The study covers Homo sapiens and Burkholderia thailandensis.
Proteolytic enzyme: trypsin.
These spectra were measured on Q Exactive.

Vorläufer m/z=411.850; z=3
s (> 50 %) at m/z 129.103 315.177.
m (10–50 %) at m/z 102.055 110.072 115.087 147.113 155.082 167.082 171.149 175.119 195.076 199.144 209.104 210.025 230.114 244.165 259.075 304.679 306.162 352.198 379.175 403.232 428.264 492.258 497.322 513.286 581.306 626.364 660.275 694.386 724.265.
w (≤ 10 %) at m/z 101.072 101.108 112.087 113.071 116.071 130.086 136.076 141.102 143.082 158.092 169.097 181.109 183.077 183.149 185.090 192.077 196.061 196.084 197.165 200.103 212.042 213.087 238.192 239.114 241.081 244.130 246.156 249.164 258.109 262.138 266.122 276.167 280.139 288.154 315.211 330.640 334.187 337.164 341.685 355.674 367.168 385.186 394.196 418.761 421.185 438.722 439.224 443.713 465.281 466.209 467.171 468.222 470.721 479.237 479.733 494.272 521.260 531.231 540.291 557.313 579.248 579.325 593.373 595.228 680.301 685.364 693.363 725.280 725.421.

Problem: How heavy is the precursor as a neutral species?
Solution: Subtract 1.00728 from the m/z and multiply the result by 3: 1232.528 Da.

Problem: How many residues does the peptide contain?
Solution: Its length is 10 residues.

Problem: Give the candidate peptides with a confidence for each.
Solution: EM(ox)AHQEIGM(ox)R
Match confidence: 0.98

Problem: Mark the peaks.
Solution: 101.072: immonium Q | 102.055: a1 | 110.072: immonium H | 112.087: immonium R-NH3 | 158.092: y1-NH3 | 175.119: y1 | 213.087: b2-CH4SO | 259.075: b2-H2O | 315.177: y3-CH4SO | 379.175: y3 | 421.185: b4-CH4SO | 428.264: y4-CH4SO | 443.713: y7²⁺ | 467.171: b4-H2O | 470.721: y8-NH3²⁺ | 479.237: y8²⁺ | 492.258: y4 | 595.228: b5-H2O | 685.364: y6-CH4SO | 724.265: b6-H2O

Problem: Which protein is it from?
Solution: Translation initiation factor IF-3 (infC, A0AAW9D4B4, Burkholderia thailandensis), residues 67 to 76.